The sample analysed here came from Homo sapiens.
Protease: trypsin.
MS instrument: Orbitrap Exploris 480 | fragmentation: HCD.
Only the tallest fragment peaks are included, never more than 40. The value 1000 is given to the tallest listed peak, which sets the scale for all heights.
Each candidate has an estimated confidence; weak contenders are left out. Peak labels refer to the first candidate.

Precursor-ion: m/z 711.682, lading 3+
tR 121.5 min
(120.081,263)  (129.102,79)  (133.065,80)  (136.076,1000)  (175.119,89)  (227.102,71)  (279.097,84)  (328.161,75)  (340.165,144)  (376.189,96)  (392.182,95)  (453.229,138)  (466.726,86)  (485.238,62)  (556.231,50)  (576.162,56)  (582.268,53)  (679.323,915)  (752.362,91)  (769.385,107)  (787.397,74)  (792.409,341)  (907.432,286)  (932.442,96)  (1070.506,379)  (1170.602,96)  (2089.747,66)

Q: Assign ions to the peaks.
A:
| m/z | ion |
|---|---|
| 175.12 | y(1) |
| 453.23 | y(3) |
| 582.27 | y(4) |
| 679.32 | y(5) |
| 340.17 | y(5)²⁺ |
| 792.41 | y(6) |
| 907.43 | y(7) |
| 1070.51 | y(8) |
| 328.16 | b(3) |
| 787.40 | b(8) |
| 769.39 | b(8)-H2O |
| 932.44 | b(9)-H2O |
| 227.10 | int PE |
| 279.10 | int YD |
| 392.18 | int IYD |
| 120.08 | F immonium |
| 136.08 | Y immonium |

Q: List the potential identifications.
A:
  QAQSLGTTYIYDIPEMFR (near certain)